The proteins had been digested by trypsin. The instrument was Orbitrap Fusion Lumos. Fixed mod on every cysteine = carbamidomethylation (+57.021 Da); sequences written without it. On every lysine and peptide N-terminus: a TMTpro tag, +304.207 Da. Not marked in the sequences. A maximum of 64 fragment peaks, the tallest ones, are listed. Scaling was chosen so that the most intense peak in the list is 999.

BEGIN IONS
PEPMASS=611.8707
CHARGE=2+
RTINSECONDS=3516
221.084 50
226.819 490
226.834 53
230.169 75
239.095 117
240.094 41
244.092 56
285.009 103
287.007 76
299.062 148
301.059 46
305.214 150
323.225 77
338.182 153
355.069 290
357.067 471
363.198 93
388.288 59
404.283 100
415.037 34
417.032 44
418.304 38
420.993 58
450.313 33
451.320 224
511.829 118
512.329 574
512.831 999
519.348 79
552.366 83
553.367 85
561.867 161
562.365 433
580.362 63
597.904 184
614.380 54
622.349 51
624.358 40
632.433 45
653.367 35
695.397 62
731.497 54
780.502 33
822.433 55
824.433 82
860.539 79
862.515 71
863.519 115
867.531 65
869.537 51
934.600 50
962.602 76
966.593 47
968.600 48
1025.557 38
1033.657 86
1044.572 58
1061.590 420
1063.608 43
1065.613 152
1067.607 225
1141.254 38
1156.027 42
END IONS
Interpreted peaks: 363.198 y3 +STR, 418.304 b1 +L, 519.348 b2 +T, 632.433 b3 +I, 731.497 b4 +V, 860.539 b5 +E, 305.214 cleaved tag
Match: LTIVESTR
Assignment confidence: 0.90
Modifications: only the fixed ones
Theoretical neutral mass: 1221.7253 Da
Matched intensity: 7%
Measured neutral mass: 1221.727 Da